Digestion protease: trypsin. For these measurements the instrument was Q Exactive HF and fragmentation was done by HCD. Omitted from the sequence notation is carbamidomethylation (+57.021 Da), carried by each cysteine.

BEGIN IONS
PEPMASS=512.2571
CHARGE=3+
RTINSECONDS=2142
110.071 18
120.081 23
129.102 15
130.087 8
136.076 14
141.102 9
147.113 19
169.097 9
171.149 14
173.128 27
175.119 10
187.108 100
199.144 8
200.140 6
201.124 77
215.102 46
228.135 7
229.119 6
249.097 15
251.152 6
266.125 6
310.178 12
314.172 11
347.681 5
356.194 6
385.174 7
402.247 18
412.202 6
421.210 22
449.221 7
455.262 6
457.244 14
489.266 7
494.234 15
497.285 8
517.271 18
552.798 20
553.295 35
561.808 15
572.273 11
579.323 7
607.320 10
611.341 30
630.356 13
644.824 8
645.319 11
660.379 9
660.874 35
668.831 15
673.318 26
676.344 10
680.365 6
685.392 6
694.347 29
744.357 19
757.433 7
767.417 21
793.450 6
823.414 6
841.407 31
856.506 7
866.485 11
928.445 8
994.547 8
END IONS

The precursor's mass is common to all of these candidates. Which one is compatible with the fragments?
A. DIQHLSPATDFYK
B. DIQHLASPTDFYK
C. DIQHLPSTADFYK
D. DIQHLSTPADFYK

The answer is DIQHLSPATDFYK, option A. Series b and y, matched ions: 14 for A, 9 for B, 9 for C and 12 for D.

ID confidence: very strong, 99%
Interpreted peaks: 110.071 [immonium H] | 120.081 [immonium F] | 129.102 [y1-H2O+] | 130.087 [y1-NH3+] | 136.076 [immonium Y] | 147.113 [y1+] | 201.124 [a2+] | 229.119 [b2+] | 310.178 [y2+] | 347.681 [b6++] | 385.174 [int(PATD)] | 412.202 [y7-H2O++] | 421.210 [y7++] | 457.244 [y3+] | 494.234 [b4+] | 572.273 [y4+] | 579.323 [a5+] | 607.320 [b5+] | 644.824 [y11-H2O++] | 645.319 [y11-NH3++] | 673.318 [y5+] | 676.344 [b6-H2O+] | 694.347 [b6+] | 744.357 [y6+] | 823.414 [y7-H2O+] | 841.407 [y7+] | 928.445 [y8+]
Likely interfering peptide: DVVVQQVHIDGLGR, charge 3, m/z 512.28; its peaks: 175.119 [y1+] | 215.102 [b2+] | 314.172 [b3+] | 402.247 [y4+] | 517.271 [y5+] | 630.356 [y6+] | 767.417 [y7+] | 866.485 [y8+] | 994.547 [y9+]